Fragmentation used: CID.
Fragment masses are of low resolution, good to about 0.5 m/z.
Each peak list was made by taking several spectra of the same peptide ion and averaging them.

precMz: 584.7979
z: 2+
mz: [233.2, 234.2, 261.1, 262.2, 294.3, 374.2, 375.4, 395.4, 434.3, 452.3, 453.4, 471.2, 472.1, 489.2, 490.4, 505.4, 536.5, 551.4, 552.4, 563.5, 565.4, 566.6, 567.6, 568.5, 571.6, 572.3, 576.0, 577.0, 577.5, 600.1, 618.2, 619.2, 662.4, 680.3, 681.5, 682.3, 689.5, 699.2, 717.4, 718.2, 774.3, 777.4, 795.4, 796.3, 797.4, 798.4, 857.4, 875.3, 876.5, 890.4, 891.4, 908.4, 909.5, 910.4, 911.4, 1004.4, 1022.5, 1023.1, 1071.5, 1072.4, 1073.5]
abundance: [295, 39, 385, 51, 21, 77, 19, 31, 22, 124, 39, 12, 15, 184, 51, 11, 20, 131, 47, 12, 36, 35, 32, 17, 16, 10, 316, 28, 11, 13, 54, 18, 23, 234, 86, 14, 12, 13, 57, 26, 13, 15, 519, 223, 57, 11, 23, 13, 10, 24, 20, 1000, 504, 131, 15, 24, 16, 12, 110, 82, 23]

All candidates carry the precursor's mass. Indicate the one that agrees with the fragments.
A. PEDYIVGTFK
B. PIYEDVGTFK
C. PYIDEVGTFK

C. Counting the matched b and y ions gives 13 for A, 13 for B and 17 for C.

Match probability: 0.99
Annotated peaks: 908.4: y8 | 795.4: y7 | 909.5: y8 13C | 261.1: b2 | 576.0: p-H2O++ | 233.2: a2 | 680.3: y6 | 796.3: y7 13C | 489.2: b4 | 551.4: y5 | 452.3: y4 | 1071.5: y9 | 1072.4: y9 13C | 374.2: b3 | 717.4: b6 | 618.2: b5 | 490.4: b4 13C | 552.4: y5 13C | 453.4: y4 13C | 395.4: y3 | 890.4: y8-H2O | 1004.4: b9-H2O | 662.4: y6-H2O | 857.4: b8-H2O | 434.3: y4-H2O | 294.3: y2 | 375.4: b3 13C | 619.2: b5 13C | 1022.5: b9 | 774.3: b7